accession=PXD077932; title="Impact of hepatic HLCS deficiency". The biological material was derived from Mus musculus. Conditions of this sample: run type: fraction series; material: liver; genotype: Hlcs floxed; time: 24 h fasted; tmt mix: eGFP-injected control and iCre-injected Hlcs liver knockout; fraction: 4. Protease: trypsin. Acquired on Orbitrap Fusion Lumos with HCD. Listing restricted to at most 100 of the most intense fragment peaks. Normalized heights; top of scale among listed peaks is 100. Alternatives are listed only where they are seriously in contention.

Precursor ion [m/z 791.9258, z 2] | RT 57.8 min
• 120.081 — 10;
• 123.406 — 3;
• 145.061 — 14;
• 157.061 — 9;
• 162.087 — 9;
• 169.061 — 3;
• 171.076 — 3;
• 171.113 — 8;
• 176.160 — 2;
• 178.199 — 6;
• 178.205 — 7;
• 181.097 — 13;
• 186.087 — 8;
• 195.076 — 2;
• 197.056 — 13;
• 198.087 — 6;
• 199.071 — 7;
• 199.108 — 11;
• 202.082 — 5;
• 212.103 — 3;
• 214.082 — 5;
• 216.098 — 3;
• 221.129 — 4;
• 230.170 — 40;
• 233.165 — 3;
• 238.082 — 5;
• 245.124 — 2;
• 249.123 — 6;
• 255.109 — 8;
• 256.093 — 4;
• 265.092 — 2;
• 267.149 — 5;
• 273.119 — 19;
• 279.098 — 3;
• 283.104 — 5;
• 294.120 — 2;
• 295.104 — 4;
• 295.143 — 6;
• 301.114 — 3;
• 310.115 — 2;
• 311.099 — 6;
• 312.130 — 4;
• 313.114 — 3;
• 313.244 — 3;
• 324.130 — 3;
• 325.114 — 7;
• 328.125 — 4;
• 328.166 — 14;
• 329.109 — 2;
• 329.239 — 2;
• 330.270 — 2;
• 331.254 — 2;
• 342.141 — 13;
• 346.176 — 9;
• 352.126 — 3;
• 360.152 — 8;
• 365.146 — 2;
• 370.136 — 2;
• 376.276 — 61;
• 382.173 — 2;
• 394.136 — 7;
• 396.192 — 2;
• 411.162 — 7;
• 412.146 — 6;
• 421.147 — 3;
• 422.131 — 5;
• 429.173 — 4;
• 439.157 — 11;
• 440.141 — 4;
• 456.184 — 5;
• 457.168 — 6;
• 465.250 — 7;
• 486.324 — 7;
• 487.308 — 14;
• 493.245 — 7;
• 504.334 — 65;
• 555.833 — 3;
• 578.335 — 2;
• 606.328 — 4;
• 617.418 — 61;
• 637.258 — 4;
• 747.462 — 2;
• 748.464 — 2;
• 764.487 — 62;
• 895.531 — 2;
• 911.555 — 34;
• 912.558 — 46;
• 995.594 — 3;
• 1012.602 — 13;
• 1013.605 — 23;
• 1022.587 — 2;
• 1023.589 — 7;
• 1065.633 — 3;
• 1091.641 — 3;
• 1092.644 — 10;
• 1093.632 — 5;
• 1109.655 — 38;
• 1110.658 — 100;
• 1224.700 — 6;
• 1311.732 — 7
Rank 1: SGQSNPTFFLQK[TMT6plex] 99%
Mods: a TMT 6/10/11-plex tag on K12; Calculated monoisotopic mass: 1581.8354 Da; Matched intensity: 59%; Bond coverage: 10 of 11; Observed mass: 1581.837 Da
Peak labels: y2 = 504.334, y4 = 764.487, y1 = 376.276, y3 = 617.418, tag ion = 230.170, y7 = 1109.655, y5 = 911.555, b3 = 273.119, b2 = 145.061, internal PTF-H2O = 328.166, y2-NH3 = 487.308, y6 = 1012.602, b4-H2O = 342.141, internal PT-H2O = 181.097, internal PT = 199.108, F immonium = 120.081, internal PTF = 346.176, b4 = 360.152, internal PT-CO = 171.113, b3-H2O = 255.109, internal GQ = 186.087, internal PTFF = 493.245, y2-H2O = 486.324, b5-NH3 = 457.168, internal FF = 295.143, internal TF = 249.123, internal QS-H2O = 198.087, internal SN = 202.082, b5-H2O = 456.184, internal FF-CO = 267.149, b3-NH3 = 256.093, internal TF-CO = 221.129, internal PTFFL = 606.328, internal QS = 216.098, internal NP = 212.103, y7-H2O = 1091.641, internal TFF = 396.192, y4-NH3 = 747.462, a3 = 245.124